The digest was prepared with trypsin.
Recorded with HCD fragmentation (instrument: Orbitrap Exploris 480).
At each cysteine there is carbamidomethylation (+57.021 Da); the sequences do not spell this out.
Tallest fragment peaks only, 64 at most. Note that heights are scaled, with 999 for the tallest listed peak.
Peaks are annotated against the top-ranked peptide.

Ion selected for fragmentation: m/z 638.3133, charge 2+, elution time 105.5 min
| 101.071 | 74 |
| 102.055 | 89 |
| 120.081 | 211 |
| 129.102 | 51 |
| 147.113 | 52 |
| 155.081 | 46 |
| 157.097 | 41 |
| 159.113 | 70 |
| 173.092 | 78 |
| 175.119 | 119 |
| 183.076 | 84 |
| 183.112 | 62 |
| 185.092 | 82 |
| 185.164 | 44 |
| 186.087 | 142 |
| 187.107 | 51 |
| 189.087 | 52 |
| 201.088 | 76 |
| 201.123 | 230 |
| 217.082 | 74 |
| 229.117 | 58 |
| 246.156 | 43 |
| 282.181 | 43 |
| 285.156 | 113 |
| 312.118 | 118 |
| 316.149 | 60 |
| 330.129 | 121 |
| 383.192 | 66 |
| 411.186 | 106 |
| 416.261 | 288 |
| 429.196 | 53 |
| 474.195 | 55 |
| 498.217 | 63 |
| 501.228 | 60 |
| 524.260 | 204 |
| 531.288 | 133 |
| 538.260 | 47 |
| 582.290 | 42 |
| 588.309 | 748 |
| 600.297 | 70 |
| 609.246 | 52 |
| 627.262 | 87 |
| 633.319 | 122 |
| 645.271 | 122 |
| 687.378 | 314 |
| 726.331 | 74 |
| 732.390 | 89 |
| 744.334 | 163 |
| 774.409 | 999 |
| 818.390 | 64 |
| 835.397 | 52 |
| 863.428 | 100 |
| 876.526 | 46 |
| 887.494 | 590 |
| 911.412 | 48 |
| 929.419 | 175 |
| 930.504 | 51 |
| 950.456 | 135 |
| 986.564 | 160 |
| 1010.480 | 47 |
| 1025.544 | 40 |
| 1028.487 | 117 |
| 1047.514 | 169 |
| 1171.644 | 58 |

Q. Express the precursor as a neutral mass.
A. Neutral mass: 1274.612 Da; formula: (m/z − 1.00728) × 2.

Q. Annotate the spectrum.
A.
175.119	y1 +R
633.319	y5
732.390	y6 +V
863.428	y7 +M
950.456	y8 +S
1047.514	y9 +P
524.260	y9^2
229.117	b2 +DI
201.123	a2
102.055	immonium E

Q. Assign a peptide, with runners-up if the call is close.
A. DIPSMVSELER
How sure: firm
Another precursor seems to contribute: EAEVSEVGQVLSVGDGIAR (3+, m/z 639.00): b2 201.088, y2 246.156, b3 330.129, y4 416.261, b4 429.196, y5 531.288, y6 588.309, b6 645.271, y7 687.378, y8 774.409, y9 887.494, b9 929.419, y10 986.564, b10 1028.487, y12 1171.644